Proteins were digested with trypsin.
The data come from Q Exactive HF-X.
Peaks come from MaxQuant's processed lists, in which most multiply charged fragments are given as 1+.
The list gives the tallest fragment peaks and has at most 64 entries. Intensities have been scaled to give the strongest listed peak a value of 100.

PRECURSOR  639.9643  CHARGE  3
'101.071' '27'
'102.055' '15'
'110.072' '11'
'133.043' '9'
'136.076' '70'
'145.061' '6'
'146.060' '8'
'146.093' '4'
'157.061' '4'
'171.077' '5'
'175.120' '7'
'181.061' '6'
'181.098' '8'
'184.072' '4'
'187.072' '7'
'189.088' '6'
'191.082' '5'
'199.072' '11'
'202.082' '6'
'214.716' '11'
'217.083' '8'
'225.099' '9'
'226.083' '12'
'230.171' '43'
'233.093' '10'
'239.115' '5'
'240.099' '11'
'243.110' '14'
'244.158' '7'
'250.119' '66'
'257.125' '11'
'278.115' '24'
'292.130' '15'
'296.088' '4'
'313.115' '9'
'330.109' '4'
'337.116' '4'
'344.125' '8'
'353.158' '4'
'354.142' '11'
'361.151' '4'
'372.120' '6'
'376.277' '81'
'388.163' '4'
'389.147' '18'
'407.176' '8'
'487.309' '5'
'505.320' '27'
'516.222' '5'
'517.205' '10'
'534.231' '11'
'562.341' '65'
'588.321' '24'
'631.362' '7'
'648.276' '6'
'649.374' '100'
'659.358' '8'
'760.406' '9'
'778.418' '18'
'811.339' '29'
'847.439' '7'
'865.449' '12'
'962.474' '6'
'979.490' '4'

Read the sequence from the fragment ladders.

Precursor m/z = 639.9643, charge = 3+, neutral mass = 1916.871 Da.

y series (read from the C-terminus; start 19.018, water plus a proton):
y1 376.277: +357.259 = K(+229.16)
y2 505.320: +129.043 = E
y3 562.341: +57.021 = G
y4 649.374: +87.033 = S
y5 778.418: +129.044 = E
y6 865.449: +87.031 = S
y7 979.490: +114.041 = N
The gap from the last y ion to the whole peptide (MH+) is 938.39, which corresponds to a gap that this step does not resolve

b series, reading in from the N-terminus, initial value a proton (1.007):
b2 278.115: +277.108 = a gap consistent with N + Y
b4 534.231: +256.116 = possibly Q + Q
b5 648.276: +114.045 = N
b6 811.339: +163.063 = Y

The complement of y 979.490 lies 128.06 from b 811.339: Q

From these steps alone: <gap 277.108><gap 256.116>NYQNSESGEK(tmt).

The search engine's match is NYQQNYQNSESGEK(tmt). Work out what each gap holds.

The gap of 277.108 is NY, calculated 277.106.
The gap of 256.116 is QQ, calculated 256.117.
Calculated mass 1916.870 Da; observed 1916.871 Da.

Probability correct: 99%
Peaks accounted for: 101.071 Imm-Q, 102.055 Imm-E, 136.076 Imm-Y, 145.061 SG internal, 184.072 NS-H2O internal, 187.072 GE internal, 189.088 SE-CO internal, 199.072 SE-H2O internal, 202.082 NS internal, 217.083 SE internal, 230.171 tag ion, 243.110 QN internal, 244.158 y2-H2O 2+, 250.119 a2, 257.125 QQ internal, 278.115 b2, 292.130 YQ internal, 376.277 y1, 388.163 b3-H2O, 389.147 b3-NH3, 487.309 y2-H2O, 505.320 y2, 516.222 b4-H2O, 517.205 b4-NH3, 534.231 b4, 562.341 y3, 631.362 y4-H2O, 648.276 b5, 649.374 y4, 760.406 y5-H2O, 778.418 y5, 811.339 b6, 847.439 y6-H2O, 865.449 y6, 962.474 y7-NH3, 979.490 y7